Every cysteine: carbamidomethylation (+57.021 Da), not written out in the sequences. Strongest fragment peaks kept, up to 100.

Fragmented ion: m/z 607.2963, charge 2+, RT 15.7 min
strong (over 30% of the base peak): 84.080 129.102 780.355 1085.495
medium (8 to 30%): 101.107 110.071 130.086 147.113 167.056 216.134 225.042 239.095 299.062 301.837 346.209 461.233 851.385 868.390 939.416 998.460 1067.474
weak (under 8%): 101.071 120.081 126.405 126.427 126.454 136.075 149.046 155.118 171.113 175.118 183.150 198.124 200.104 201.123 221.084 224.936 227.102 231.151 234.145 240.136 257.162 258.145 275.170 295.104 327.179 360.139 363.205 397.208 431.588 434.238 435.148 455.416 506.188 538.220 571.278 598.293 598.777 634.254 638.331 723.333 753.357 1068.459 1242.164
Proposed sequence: KSFAGFDDAQK (0.99)
Mods: none | Formula: C54H80N14O18 | Precursor error: +0.4 ppm | Intensity explained: 77% | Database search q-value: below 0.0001 | Protein: Nuclear segregation protein (SMACR_01685, A0A8S9A1Y0) | Protein positions: 161-171 | Organism: Sordaria macrospora | Residues whose order the peaks leave open: none
Explained peaks: {"129.102": "y1-H2O", "84.080": "K-NH3 immonium", "1085.495": "y10", "780.355": "y7", "851.385": "y8", "147.113": "y1", "998.460": "y9", "130.086": "y1-NH3", "1067.474": "b10", "346.209": "y3", "868.390": "b8", "461.233": "y4", "216.134": "b2", "939.416": "b9", "101.107": "a1", "120.081": "F immonium", "258.145": "y2-NH3", "198.124": "b2-H2O", "101.071": "Q immonium", "753.357": "b7", "257.162": "y2-H2O", "723.333": "y6", "598.293": "precursor-H2O(2+)", "1068.459": "y10-NH3", "598.777": "precursor-NH3(2+)", "638.331": "b6", "200.104": "internal AQ", "275.170": "y2", "363.205": "b3", "434.238": "b4", "435.148": "internal GFDD"}

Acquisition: Sample source (organism): Sordaria macrospora. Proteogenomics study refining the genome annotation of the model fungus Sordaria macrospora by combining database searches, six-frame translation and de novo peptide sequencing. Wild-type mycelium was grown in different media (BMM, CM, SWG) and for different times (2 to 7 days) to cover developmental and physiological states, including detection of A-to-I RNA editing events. Conditions of this sample: strain: R19027 (wild type); genotype: wild type; genome: PRJNA391581; material: mycelium; time: 7 days; medium: BMM liquid medium; method: trypsin digestion, pH 8. Enzyme used for proteolysis: trypsin.